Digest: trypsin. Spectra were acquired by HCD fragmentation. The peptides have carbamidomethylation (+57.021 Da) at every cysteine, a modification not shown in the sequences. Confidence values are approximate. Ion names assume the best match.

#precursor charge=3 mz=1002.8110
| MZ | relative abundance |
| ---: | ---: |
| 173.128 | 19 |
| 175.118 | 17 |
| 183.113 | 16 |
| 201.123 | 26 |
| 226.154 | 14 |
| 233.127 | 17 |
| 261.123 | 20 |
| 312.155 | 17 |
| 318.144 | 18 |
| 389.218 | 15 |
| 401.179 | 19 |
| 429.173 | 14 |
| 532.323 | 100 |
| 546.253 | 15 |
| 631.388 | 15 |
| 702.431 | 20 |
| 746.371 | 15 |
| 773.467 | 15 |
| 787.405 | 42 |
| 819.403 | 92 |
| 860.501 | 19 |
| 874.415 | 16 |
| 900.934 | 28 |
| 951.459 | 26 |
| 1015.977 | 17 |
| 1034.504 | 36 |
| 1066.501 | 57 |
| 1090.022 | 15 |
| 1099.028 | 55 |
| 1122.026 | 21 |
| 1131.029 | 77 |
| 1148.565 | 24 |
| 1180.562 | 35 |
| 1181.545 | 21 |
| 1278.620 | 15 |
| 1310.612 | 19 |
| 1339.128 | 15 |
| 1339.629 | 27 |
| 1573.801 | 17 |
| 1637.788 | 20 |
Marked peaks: 175.118 -> y1 | 532.323 -> y4 | 631.388 -> y5 | 702.431 -> y6 | 773.467 -> y7 | 860.501 -> y8 | 1637.788 -> y14 | 819.403 -> y14^2 | 900.934 -> y15^2 | 951.459 -> y16^2 | 1015.977 -> y17^2 | 1066.501 -> y18^2 | 1131.029 -> y19^2 | 1180.562 -> y20^2 | 1310.612 -> y22^2 | 1339.128 -> y23^2 | 201.123 -> b2 | 746.371 -> b7 | 1573.801 -> y14-CH4SO | 787.405 -> y14-CH4SO^2 | 1034.504 -> y18-CH4SO^2 | 1099.028 -> y19-CH4SO^2 | 1122.026 -> y19-H2O^2 | 1148.565 -> y20-CH4SO^2 | 1278.620 -> y22-CH4SO^2 | 183.113 -> b2-H2O | 312.155 -> b3-H2O | 173.128 -> a2 | 226.154 -> int(PK) | 233.127 -> int(PY-CO) | 261.123 -> int(PY) | 318.144 -> int(GPY) | 389.218 -> int(YPK) | 1339.629 -> y23^2 13C
Match: LSEGPYVETETYPKEM(+15.99)EM(+15.99)SAAVPFLR (confidence 99%)
Molecular formula: C133H204N30O45S2
Calculated mass: 3005.4038 Da
Matched intensity: 91%
Bonds covered: 16 of 25
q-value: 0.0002
Residues whose order the peaks leave open: L1-S2, P5-Y6, P13-M18, P23-L25